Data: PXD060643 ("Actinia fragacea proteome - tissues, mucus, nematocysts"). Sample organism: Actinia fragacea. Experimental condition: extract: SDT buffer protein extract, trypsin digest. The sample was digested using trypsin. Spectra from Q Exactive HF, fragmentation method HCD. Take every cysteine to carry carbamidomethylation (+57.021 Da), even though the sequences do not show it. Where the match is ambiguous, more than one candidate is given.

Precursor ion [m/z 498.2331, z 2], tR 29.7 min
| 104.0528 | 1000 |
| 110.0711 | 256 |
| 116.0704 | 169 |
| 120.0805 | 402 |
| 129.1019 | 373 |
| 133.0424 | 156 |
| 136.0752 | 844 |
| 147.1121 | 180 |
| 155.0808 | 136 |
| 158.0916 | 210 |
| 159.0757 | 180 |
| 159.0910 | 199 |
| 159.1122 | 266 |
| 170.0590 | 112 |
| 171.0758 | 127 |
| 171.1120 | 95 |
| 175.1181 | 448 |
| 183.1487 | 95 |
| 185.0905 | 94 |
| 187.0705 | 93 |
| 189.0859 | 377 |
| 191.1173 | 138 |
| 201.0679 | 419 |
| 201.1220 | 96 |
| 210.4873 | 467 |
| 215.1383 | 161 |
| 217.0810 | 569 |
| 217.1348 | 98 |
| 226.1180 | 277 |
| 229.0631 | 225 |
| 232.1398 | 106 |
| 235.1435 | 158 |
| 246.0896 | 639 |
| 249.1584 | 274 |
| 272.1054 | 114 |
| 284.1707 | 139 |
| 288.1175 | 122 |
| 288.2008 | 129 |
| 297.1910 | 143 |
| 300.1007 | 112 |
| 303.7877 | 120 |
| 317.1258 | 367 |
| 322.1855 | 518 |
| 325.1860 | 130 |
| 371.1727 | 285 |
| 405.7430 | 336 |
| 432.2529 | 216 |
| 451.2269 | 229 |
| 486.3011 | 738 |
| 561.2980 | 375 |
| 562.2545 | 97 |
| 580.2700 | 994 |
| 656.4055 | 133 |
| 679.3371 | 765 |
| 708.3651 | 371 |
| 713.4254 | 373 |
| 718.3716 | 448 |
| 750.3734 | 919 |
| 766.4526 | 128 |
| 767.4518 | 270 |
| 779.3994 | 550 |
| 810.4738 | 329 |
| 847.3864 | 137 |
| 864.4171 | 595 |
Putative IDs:
  MNAVEEFR (0.99)
Mass error: -2.6 ppm | Share of listed intensity explained: 39% | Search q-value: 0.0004 | Neutral mass: 994.452 Da | Residues the ladder does not order: none
Identified fragments:
mz,ion
175.1181,y1
322.1855,y2
451.2269,y3
580.2700,y4
679.3371,y5
750.3734,y6
864.4171,y7
246.0896,b2
317.1258,b3
158.0916,y1-NH3
562.2545,y4-H2O
847.3864,y7-NH3
229.0631,b2-NH3
300.1007,b3-NH3
104.0528,imm(M)
120.0805,imm(F)